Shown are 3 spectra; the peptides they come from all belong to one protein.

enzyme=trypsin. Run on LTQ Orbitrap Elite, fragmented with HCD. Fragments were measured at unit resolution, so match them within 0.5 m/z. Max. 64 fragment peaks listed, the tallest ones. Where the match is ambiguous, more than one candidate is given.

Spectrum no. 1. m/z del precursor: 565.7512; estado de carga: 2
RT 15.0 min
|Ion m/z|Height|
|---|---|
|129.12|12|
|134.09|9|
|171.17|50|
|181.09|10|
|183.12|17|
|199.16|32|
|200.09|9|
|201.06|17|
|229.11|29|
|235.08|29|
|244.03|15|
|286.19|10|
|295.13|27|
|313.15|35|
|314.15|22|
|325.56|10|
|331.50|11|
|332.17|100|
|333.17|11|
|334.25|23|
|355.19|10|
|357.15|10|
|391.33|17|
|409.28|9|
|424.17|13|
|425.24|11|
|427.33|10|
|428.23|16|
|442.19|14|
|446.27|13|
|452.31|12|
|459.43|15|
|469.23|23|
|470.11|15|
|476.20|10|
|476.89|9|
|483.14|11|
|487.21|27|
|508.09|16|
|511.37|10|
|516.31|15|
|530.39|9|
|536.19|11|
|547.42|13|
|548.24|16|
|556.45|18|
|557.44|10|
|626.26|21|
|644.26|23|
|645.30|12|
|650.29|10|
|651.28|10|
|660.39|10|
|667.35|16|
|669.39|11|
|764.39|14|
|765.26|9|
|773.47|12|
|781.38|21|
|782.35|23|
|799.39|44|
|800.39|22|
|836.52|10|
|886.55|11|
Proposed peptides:
1. LDGSNPTNPTD (99%)
Peak labels: [(134.09, "y1"), (201.06, "a2"), (229.11, "b2"), (235.08, "y2"), (286.19, "b3"), (332.17, "y3"), (355.19, "b4-18"), (446.27, "y4"), (469.23, "b5-18"), (487.21, "b5"), (626.26, "y6-18"), (644.26, "y6"), (645.30, "y6 M+1"), (667.35, "b7-18"), (781.38, "b8-18"), (782.35, "b8-17"), (799.39, "b8"), (800.39, "b8 M+1")]

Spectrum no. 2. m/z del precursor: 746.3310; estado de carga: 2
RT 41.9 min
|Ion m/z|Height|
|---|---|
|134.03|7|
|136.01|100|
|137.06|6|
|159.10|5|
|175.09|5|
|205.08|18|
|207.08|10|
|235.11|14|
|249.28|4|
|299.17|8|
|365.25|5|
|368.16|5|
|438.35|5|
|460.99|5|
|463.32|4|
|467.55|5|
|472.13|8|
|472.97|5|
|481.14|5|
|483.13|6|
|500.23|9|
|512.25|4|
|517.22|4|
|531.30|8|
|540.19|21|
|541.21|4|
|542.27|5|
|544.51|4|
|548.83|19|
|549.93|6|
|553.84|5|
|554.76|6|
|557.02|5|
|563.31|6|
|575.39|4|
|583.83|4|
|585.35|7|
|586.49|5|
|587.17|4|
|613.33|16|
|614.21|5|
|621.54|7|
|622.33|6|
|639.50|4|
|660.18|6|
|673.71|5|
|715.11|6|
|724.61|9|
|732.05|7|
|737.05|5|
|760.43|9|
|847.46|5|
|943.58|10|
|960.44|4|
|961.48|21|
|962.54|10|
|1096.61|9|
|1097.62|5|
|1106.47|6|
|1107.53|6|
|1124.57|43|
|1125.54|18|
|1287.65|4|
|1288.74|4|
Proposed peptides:
1. FGTGHIFSNYYAD (99%)
Peak labels: [(134.03, "y1"), (136.01, "imm Y"), (205.08, "y2 or b2"), (368.16, "y3"), (500.23, "b5"), (531.30, "y4"), (613.33, "b6"), (614.21, "b6 M+1"), (760.43, "b7"), (847.46, "b8"), (943.58, "b9-18"), (961.48, "b9"), (962.54, "b9 M+1"), (1096.61, "a10"), (1106.47, "b10-18"), (1124.57, "b10"), (1125.54, "b10 M+1")]

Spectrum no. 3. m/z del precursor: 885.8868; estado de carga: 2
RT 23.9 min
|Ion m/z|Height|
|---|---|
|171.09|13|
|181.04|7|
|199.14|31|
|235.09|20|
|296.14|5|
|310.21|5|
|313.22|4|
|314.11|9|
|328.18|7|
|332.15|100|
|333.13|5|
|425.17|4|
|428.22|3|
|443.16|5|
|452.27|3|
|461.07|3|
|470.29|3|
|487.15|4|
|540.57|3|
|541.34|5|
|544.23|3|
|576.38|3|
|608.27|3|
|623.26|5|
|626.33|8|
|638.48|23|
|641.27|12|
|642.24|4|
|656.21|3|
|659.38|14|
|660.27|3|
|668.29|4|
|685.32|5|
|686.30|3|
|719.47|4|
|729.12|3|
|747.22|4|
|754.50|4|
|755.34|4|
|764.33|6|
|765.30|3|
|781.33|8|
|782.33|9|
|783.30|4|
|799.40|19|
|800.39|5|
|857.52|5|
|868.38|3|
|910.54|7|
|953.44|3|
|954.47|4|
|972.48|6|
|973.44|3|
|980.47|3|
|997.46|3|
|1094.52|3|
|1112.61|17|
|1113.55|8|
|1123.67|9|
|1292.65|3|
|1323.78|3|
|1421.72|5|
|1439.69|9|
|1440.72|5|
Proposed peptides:
1. LDGSNPTNPTDPTEPTD (99%)
Peak labels: [(235.09, "y2"), (314.11, "y3-18"), (332.15, "y3"), (443.16, "y4-18"), (470.29, "b5-17"), (487.15, "b5"), (544.23, "y5-18"), (641.27, "y6-18"), (642.24, "y6-18 M+1"), (659.38, "y6"), (660.27, "y6 M+1"), (668.29, "b7-17"), (685.32, "b7"), (781.33, "b8-18"), (782.33, "b8-17"), (783.30, "b8-17 M+1"), (799.40, "b8"), (800.39, "b8 M+1"), (954.47, "y9-18"), (972.48, "y9"), (973.44, "y9 M+1"), (980.47, "b10-17"), (997.46, "b10"), (1094.52, "b11-18"), (1112.61, "b11"), (1113.55, "b11 M+1"), (1292.65, "b13-18"), (1421.72, "b14-18"), (1439.69, "b14"), (1440.72, "b14 M+1")]

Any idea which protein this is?
Probable pectate lyase C (Ccel_2243, B8I4T1, Ruminiclostridium cellulolyticum).

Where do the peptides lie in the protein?
FGTGHIFSNYYAD (246-258), LDGSNPTNPTD (360-370), LDGSNPTNPTDPTEPTD (360-376).

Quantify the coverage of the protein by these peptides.
30 of 462 residues (6%).